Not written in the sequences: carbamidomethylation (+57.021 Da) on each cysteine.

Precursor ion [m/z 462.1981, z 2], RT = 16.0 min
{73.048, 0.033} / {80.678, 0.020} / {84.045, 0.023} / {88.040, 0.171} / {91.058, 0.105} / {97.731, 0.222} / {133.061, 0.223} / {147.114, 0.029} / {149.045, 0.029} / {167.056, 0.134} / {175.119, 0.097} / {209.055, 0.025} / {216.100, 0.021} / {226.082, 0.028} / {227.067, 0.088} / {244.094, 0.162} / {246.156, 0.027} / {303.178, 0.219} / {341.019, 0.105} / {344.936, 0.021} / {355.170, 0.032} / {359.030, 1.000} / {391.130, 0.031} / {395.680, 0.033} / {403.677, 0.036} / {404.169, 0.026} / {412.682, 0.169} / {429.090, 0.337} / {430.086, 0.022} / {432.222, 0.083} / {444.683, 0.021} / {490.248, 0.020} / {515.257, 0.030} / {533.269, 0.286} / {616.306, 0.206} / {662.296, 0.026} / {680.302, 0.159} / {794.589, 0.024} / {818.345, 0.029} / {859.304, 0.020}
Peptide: DQM[Oxidation]TEQR, probability 99%
PTMs: oxidation on M3 | Formula: C34H58N12O16S | Calculated mass: 922.3814 Da | Mass error: +0.2 ppm | Bond coverage: 5 of 6 | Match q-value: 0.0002 | Observed mass: 922.382 Da | Residues whose order the peaks leave open: D1-Q2
Assignments: y1 175.119 | y2 303.178 | y3 432.222 | y4 533.269 | y5 680.302 | b2 244.094 | b3 391.130 | y4-H2O 515.257 | y5-CH4SO 616.306 | y5-H2O 662.296 | y6-H2O²⁺ 395.680 | b2-H2O 226.082 | b2-NH3 227.067 | a1 88.040 | a2 216.100 | imm. E-H2O 84.045

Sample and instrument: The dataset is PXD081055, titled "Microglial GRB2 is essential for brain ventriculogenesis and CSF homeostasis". The specimen is from Mus musculus. Recorded for this sample: material: whole brain; genotype: wild type (Grb2 fl/fl control). Protein cleavage by trypsin. Tandem mass spectra were obtained on Q Exactive Plus by means of HCD fragmentation.